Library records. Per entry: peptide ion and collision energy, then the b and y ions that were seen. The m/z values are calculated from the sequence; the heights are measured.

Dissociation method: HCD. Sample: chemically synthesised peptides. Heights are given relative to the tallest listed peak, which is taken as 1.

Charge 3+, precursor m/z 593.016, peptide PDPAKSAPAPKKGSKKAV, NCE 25
189.123/0.048 = y2
213.087/0.388 = b2
471.808/0.156 = y9^2
555.853/0.083 = y11^2
589.367/0.069 = y6
594.840/0.119 = b12^2
634.888/0.230 = y13^2
698.935/0.161 = y14^2
717.462/0.066 = y7
730.915/0.079 = b15^2
734.454/0.074 = y15^2
782.980/1.000 = y16^2
794.962/0.087 = b16^2
840.494/0.130 = y17^2

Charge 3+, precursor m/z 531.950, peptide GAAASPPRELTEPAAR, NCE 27
129.066/0.119 = b2
175.119/0.011 = y1
200.103/0.221 = b3
207.627/0.027 = y4^2
246.156/0.003 = y2
271.140/0.072 = b4
272.148/0.007 = y5^2
317.193/0.004 = y3
322.672/0.002 = y6^2
358.172/0.057 = b5
414.246/0.104 = y4
419.214/0.002 = b9^2
475.756/0.003 = b10^2
521.786/0.009 = y9^2
526.280/0.095 = b11^2
543.289/0.018 = y5
570.312/0.075 = y10^2
618.838/0.831 = y11^2
644.336/0.032 = y6
662.354/1.000 = y12^2
697.873/0.589 = y13^2
733.392/0.432 = y14^2
757.420/0.004 = y7
837.421/0.003 = b9
886.463/0.004 = y8
950.505/0.003 = b10
1180.596/0.003 = b12

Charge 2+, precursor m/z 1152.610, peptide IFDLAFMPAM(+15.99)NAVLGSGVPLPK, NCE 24
244.166/0.128 = y2
376.187/0.101 = b3
454.302/0.261 = y4
489.271/0.044 = b4
560.308/0.161 = b5
610.392/0.030 = y6
697.424/0.020 = y7
707.376/0.278 = b6
733.905/0.148 = y15^2
754.446/0.101 = y8
799.426/0.104 = y16^2
838.417/0.275 = b7
867.530/0.078 = y9
872.960/0.036 = y17^2
908.478/0.041 = y18^2
966.598/0.051 = y10
1037.635/0.043 = y11
1151.678/0.043 = y12
1298.714/0.038 = y13
1369.751/0.027 = y14
1466.804/1.000 = y15
1597.844/0.190 = y16
1744.912/0.112 = y17
1815.950/0.040 = y18
1850.918/0.032 = b18

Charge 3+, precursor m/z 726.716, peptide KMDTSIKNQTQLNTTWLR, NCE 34
175.119/1.000 = y1
260.143/0.088 = b2
288.203/0.214 = y2
375.170/0.135 = b3
459.739/0.069 = b8^2
474.282/0.140 = y3
575.330/0.217 = y4
638.322/0.051 = b11^2
694.864/0.353 = b12^2
751.907/0.154 = y12^2
790.421/0.710 = y6
804.428/0.087 = b7
808.449/0.056 = y13^2
903.505/0.543 = y7
918.471/0.083 = b8
1031.563/0.453 = y8
1132.611/0.318 = y9
1260.670/0.125 = y10
1374.712/0.134 = y11

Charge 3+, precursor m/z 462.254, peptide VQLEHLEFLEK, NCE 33
147.113/0.621 = y1
228.134/0.360 = b2
268.658/0.005 = y4^2
276.155/0.393 = y2
304.164/0.019 = b5^2
341.218/0.025 = b3
360.706/0.005 = b6^2
389.239/0.183 = y3
389.721/0.003 = y6^2
425.227/0.015 = b7^2
458.250/1.000 = y7^2
470.261/0.012 = b4
498.761/0.002 = b8^2
522.772/0.134 = y8^2
536.308/0.260 = y4
579.314/0.298 = y9^2
607.320/0.032 = b5
643.343/0.056 = y10^2
665.350/0.252 = y5
720.404/0.008 = b6
778.435/0.283 = y6
849.446/0.025 = b7
915.493/0.176 = y7
996.515/0.023 = b8
1044.536/0.099 = y8
1109.599/0.003 = b9
1157.620/0.010 = y9

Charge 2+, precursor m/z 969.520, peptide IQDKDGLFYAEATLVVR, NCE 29
175.119/0.415 = y1
242.150/0.250 = b2
357.177/0.241 = b3
373.256/0.180 = y3
587.388/0.173 = y5
600.299/0.337 = b5
658.425/0.182 = y6
770.404/0.417 = b7
787.467/0.182 = y7
791.435/0.276 = y14^2
848.949/0.723 = y15^2
858.504/0.435 = y8
917.473/0.202 = b8
1021.568/1.000 = y9
1168.636/0.987 = y10
1338.742/0.628 = y12
1453.769/0.771 = y13
1696.891/0.275 = y15